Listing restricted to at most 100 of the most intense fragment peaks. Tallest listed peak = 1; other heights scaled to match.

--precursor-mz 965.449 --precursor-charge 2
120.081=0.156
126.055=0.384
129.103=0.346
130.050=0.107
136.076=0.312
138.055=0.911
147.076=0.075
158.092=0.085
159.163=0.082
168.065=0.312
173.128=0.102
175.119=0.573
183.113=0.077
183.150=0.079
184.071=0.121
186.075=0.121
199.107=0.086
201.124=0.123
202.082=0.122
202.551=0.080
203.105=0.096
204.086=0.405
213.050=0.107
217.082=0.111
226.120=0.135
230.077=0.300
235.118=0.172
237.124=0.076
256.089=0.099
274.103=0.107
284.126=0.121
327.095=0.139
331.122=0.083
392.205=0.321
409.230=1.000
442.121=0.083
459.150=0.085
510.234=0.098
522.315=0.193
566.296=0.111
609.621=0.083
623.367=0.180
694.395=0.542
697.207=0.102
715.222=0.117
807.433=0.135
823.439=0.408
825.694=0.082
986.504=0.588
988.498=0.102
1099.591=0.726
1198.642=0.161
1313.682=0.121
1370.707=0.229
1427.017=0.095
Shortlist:
  NDNDTGDVLYEATLPHR: 0.99
Formula: C81H124N24O31
Monoisotopic mass: 1928.8864 Da
Intensity explained: 57%
Bond coverage: 12 of 16
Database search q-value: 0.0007
Order not shown by the fragments: N1-D2, N3-D4, D7-V8, P15-H16
Ions assigned: 175.12 [y1]; 409.23 [y3]; 522.32 [y4]; 623.37 [y5]; 694.40 [y6]; 823.44 [y7]; 986.50 [y8]; 1099.59 [y9]; 1313.68 [y11]; 1370.71 [y12]; 230.08 [b2]; 459.15 [b4]; 158.09 [y1-NH3]; 392.21 [y3-NH3]; 213.05 [b2-NH3]; 327.10 [b3-NH3]; 442.12 [b4-NH3]; 715.22 [b7-NH3]; 202.08 [a2]; 217.08 [int. DT]; 235.12 [int. PH]; 274.10 [int. DTG]; 331.12 [int. NDT]; 136.08 [immonium Y]

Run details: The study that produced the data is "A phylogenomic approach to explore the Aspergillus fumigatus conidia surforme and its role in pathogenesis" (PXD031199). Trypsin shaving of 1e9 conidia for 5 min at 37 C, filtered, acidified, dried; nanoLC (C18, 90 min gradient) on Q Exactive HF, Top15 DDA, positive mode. The sample: material: conidial surface peptides (trypsin shaving); medium: potato dextrose agar. Digestion protease: trypsin. Data were collected on Q Exactive HF.